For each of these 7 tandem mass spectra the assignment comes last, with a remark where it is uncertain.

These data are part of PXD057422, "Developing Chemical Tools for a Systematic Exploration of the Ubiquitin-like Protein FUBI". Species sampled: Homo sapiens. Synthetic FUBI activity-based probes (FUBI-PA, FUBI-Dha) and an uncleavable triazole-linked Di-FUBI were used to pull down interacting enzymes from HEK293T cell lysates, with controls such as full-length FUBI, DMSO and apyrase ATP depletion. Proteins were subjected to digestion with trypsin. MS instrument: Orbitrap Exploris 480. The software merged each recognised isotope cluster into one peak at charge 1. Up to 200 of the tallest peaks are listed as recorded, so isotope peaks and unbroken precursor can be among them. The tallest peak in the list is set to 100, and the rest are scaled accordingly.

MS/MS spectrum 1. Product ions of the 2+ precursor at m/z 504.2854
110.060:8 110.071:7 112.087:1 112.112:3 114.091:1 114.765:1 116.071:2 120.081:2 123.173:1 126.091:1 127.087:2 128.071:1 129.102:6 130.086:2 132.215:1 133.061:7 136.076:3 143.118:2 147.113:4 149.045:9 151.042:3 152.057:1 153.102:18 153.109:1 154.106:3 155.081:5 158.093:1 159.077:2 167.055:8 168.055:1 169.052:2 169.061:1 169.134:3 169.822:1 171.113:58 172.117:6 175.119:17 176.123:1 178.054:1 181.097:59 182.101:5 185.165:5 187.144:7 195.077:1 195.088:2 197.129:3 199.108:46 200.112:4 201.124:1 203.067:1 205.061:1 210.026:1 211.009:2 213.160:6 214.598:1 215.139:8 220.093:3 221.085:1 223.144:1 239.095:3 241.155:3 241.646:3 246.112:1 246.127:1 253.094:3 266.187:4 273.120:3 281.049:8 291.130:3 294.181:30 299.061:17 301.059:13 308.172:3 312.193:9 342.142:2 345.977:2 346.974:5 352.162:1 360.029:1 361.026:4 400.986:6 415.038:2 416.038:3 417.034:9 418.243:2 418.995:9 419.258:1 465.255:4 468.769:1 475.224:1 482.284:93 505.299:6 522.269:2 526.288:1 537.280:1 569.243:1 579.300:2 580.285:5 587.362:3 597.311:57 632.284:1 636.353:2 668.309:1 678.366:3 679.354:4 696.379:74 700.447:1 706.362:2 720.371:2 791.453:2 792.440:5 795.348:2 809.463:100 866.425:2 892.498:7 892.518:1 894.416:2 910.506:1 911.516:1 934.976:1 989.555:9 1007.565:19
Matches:
1. (+26)-ATLVDHGIR | 0.65
Peak labels: H immonium (110.07), R-NH3 immonium (112.09), y1-NH3 (158.09), a2 (171.11), a2 iso1 (172.12), y1 (175.12), y1 iso1 (176.12), b2-H2O (181.10), b2-H2O iso1 (182.10), internal LV-CO (185.17), internal TL-CO (187.14), internal HG (195.09), internal TL-H2O (197.13), b2 (199.11), b2 iso1 (200.11), internal LV (213.16), internal TL (215.14), y4(2+) (241.65), internal DH (253.09), b3-H2O (294.18), internal HGI (308.17), b3 (312.19), internal VDH (352.16), y4-NH3 (465.26), y4 (482.28), b5 (526.29), y5-H2O (579.30), y5-NH3 (580.29), y5 (597.31), y6-H2O (678.37), y6-NH3 (679.35), y6 (696.38), b7 (720.37), y7-H2O (791.45), y7-NH3 (792.44), y7 (809.46), y8-H2O (892.50), y8 (910.51), y8 iso1 (911.52), precursor (1007.57)

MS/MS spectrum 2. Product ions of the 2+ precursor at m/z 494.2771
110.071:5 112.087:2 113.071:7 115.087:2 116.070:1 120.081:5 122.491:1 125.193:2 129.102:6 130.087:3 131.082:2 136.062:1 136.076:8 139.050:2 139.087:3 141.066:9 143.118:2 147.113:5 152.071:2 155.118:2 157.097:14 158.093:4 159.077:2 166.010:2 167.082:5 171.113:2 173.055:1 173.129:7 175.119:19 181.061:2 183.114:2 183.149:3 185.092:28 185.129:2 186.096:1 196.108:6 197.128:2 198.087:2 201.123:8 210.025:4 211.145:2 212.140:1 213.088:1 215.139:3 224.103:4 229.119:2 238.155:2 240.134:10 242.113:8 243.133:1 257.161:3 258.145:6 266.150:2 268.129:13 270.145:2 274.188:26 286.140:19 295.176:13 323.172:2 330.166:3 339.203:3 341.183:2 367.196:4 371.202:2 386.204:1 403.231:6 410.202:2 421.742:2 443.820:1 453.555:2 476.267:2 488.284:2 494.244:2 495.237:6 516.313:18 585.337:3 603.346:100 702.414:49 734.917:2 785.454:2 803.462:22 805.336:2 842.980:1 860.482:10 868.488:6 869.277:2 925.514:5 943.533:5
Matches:
1. (+26)-TGTVSLEVR | 0.85
Residues the ladder does not order: none
Peak labels: R-NH3 immonium (112.09), internal GT-CO (131.08), internal GT-H2O (141.07), a2 (157.10), y1-NH3 (158.09), internal GT (159.08), b2-H2O (167.08), internal TV-CO (173.13), y1 (175.12), internal TV-H2O (183.11), b2 (185.09), b2 iso1 (186.10), internal TV (201.12), internal LE-CO (215.14), internal EV (229.12), internal LE (243.13), y2-NH3 (257.16), a3 (258.15), b3-H2O (268.13), y2 (274.19), b3 (286.14), internal SLE (330.17), b4-H2O (367.20), y3-NH3 (386.20), y3 (403.23), y8-H2O(2+) (421.74), y4 (516.31), y5 (603.35), y6 (702.41), y7-H2O (785.45), y7 (803.46), y8 (860.48)

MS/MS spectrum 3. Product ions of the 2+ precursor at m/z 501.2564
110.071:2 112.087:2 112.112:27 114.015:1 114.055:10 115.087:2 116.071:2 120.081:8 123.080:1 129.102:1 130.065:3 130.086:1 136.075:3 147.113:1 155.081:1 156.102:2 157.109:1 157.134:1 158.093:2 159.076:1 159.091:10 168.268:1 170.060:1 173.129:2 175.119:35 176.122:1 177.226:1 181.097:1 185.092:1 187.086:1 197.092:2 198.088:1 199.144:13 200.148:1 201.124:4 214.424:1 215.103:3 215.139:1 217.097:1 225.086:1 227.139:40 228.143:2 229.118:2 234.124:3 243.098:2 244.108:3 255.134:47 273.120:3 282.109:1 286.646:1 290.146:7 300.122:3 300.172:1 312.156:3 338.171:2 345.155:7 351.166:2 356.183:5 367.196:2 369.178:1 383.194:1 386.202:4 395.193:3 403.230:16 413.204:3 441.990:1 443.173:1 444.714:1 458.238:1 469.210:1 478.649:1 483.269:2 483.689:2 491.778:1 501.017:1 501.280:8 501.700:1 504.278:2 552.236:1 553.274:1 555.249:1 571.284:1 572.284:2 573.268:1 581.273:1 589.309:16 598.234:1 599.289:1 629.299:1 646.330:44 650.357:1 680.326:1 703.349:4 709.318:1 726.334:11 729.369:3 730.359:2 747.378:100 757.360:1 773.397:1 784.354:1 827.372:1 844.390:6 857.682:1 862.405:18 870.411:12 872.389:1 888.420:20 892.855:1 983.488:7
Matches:
1. (+26)-IDTGWLDR | 0.85
Residues the ladder does not order: none
Peak labels: R-NH3 immonium (112.09), a1 (112.11), y1-H2O (157.11), y1-NH3 (158.09), internal TG (159.08), W immonium (159.09), y1 (175.12), y1 iso1 (176.12), internal LD-CO (201.12), a2 (227.14), a2 iso1 (228.14), internal LD (229.12), internal GW (244.11), b2 (255.13), y2-NH3 (273.12), y4-NH3(2+) (286.65), y2 (290.15), internal WL (300.17), b3-H2O (338.17), internal TGW (345.16), b3 (356.18), y3-NH3 (386.20), b4-H2O (395.19), y3 (403.23), b4 (413.20), internal TGWL (458.24), y4-NH3 (572.28), b5-H2O (581.27), y4 (589.31), y5-NH3 (629.30), y5 (646.33), y6-H2O (729.37), y6 (747.38), y7-H2O (844.39), y7 (862.41)

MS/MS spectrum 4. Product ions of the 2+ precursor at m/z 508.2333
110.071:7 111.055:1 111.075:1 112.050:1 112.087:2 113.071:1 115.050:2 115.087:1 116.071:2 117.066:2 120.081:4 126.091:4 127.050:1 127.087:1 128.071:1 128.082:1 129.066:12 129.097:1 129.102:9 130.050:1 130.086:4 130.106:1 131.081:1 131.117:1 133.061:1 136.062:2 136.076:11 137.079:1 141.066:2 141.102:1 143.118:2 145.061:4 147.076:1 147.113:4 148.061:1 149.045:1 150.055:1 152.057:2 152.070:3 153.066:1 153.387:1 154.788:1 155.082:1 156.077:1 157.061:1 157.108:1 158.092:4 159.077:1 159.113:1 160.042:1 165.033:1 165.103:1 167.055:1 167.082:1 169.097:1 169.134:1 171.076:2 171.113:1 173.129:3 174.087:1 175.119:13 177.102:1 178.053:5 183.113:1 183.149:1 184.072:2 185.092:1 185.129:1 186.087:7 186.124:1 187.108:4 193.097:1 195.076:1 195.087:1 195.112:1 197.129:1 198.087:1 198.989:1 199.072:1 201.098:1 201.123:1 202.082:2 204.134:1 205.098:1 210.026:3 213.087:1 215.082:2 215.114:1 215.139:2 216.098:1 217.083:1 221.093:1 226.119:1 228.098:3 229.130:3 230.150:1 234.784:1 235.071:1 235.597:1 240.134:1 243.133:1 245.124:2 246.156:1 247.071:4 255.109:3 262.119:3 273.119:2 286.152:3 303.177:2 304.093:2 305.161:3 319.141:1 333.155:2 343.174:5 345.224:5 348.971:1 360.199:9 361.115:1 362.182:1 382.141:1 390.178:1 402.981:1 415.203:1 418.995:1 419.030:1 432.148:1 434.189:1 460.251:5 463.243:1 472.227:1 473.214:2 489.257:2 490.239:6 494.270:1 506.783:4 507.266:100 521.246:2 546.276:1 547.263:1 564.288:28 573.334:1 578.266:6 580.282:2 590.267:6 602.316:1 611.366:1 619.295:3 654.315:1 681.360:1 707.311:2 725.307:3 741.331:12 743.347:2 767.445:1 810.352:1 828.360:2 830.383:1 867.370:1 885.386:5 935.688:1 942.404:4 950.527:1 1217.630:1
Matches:
1. NASYYGNRA | 0.75
Peak labels: R-NH3 immonium (112.09), Y immonium (136.08), Y immonium iso1 (137.08), a2 (158.09), b2 (186.09), y2-NH3 (229.13), a3 (245.12), y2 (246.16), b3-H2O (255.11), b3 (273.12), y3-NH3 (343.17), y3 (360.20), y5 (580.28), y6 (743.35), y7 (830.38)

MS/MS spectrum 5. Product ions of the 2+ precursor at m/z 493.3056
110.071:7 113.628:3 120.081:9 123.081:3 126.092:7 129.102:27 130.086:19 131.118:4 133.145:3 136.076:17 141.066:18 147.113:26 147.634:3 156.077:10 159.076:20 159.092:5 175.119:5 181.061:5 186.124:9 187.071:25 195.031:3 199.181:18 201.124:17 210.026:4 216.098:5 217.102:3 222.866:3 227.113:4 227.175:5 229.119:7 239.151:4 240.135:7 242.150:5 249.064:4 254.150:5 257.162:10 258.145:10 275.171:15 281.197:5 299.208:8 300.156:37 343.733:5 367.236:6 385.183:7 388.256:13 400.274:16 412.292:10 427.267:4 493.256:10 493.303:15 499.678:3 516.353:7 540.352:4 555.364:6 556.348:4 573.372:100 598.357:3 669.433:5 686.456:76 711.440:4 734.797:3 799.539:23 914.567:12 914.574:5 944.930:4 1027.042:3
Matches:
1. ADLLGKIQK | 0.99
Cleavage: one end was not made by the enzyme; Residues the ladder does not order: none
Peak labels: y1-H2O (129.10), y1-NH3 (130.09), y1 (147.11), a2 (159.08), internal GK (186.12), b2 (187.07), internal LL-CO (199.18), internal DL-CO (201.12), internal LL (227.18), internal DL (229.12), internal IQ (242.15), y2-H2O (257.16), y2-NH3 (258.15), y2 (275.17), internal LGK (299.21), b3 (300.16), y6(2+) (343.73), y3 (388.26), y7(2+) (400.27), internal LLGK (412.29), internal GKIQ (427.27), precursor(2+) (493.30), y4 (516.35), y5-NH3 (556.35), y5 (573.37), b6 (598.36), y6-NH3 (669.43), y6 (686.46), b7 (711.44), y7 (799.54), y8 (914.57)

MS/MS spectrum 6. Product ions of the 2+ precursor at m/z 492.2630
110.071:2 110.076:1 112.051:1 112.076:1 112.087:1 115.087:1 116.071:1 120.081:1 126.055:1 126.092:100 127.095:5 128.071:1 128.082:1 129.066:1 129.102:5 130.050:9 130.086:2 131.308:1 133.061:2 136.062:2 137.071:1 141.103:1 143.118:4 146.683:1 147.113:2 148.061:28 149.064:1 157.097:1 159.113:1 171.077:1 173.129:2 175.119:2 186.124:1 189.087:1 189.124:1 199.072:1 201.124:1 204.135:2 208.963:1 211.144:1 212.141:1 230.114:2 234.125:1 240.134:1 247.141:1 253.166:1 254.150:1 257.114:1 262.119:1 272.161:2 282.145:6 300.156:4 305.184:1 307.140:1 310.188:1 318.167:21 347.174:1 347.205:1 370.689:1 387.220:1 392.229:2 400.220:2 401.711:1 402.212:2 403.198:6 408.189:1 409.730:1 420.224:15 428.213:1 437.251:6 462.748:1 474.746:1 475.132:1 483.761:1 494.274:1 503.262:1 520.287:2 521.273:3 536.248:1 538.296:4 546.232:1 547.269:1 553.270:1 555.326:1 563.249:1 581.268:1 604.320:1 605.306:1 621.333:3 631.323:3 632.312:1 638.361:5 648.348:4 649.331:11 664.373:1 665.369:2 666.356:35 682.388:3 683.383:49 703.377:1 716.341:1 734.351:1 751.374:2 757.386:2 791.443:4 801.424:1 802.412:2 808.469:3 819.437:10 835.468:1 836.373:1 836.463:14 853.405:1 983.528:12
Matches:
1. EAVRADHGK picked at isotope +1 | 0.25
2. YGPWFKGK picked at isotope +1 | 0.15
3. YLRMTGNK picked at isotope +1 | 0.05
The evidence is split between these peptides.
Peak labels under the best match: H immonium (110.07), R-NH3 immonium (112.09), y1-H2O (129.10), y1-NH3 (130.09), y1 (147.11), y2-H2O (186.12), y2 (204.14), a3 (272.16), b3-H2O (282.15), b3 (300.16), y6-H2O (665.37), y6-NH3 (666.36), y6 (683.38), y8-H2O (835.47), b8 (836.37), y8-NH3 (836.46)

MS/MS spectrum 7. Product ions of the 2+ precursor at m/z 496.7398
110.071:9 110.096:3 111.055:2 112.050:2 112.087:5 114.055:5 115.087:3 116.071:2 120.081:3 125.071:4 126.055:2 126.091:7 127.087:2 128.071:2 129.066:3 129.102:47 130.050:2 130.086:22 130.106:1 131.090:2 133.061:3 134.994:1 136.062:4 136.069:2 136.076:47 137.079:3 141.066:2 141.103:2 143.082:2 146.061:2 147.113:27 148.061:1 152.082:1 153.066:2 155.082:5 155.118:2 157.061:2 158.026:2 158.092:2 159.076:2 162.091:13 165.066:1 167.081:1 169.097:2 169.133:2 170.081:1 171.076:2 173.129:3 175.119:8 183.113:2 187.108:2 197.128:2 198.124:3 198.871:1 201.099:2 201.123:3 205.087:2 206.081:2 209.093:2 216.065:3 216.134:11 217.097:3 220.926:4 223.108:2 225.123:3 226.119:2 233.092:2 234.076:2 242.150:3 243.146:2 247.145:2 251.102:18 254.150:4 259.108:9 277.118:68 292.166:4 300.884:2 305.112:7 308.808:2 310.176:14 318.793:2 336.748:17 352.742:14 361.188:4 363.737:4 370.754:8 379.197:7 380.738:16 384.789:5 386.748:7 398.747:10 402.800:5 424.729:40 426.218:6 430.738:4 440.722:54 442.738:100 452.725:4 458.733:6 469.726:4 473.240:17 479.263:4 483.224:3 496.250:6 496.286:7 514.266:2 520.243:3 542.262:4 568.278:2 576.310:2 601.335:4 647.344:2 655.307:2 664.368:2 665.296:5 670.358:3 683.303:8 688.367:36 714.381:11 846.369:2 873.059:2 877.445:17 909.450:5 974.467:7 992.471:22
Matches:
1. (+26)-DYSKYYK | 0.70
Peak labels: a1 (114.06), y1-H2O (129.10), y1-NH3 (130.09), y1-H2O iso1 (130.11), y1-NH3 iso1 (131.09), Y immonium (136.08), Y immonium iso1 (137.08), y1 (147.11), a2 (277.12), y2-H2O (292.17), b2 (305.11), y2 (310.18), internal YSK-H2O (361.19), internal YSK (379.20), y6(2+) (426.22), y3 (473.24), b4 (520.24), internal YSKY (542.26), y4 (601.34), a5 (655.31), b5-H2O (665.30), y5-H2O (670.36), b5 (683.30), y5 (688.37), b6 (846.37), precursor (992.47)